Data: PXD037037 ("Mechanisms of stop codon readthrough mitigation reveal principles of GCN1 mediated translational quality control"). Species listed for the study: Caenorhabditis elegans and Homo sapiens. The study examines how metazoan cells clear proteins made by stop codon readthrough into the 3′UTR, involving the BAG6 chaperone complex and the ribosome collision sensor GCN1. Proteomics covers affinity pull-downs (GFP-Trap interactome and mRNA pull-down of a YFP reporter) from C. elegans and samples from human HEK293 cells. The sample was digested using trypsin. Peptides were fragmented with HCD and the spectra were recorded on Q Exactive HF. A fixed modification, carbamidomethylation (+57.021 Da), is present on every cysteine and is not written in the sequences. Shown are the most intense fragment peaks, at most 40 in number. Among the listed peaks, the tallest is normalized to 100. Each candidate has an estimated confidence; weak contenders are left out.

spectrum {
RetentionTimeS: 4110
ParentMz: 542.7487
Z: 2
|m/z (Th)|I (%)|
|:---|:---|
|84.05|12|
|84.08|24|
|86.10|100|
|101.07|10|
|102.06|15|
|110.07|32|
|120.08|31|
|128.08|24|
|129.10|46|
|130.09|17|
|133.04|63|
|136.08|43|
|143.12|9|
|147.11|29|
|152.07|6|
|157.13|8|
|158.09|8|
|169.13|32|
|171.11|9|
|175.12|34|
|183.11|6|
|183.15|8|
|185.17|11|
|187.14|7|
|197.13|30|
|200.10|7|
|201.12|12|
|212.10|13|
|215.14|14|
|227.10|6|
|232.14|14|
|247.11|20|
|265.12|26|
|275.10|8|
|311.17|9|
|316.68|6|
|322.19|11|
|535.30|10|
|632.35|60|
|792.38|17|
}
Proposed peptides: {"EYCPNVFR": "very strong"}
PTMs: only the fixed ones | Calculated monoisotopic mass: 1083.4808 Da | Error: +1.9 ppm | Explained intensity: 42% | Bond coverage: 5 of 7 | Protein: 1-phosphatidylinositol-5-phosphate 4-kinase (ppk-2, Q9BL73) | Position in protein: 86-93 | Precursor neutral mass: 1083.483 Da | Order not fixed by the main ion series: E1-Y2, N5-V6
Labelled peaks: 175.12 y1, 322.19 y2, 535.30 y4, 632.35 y5, 316.68 y5^2+, 792.38 y6, 158.09 y1-NH3, 275.10 b2-H2O, 102.06 a1, 265.12 a2, 311.17 int PNV, 84.05 E-H2O immonium, 120.08 F immonium, 133.04 C(cam) immonium, 136.08 Y immonium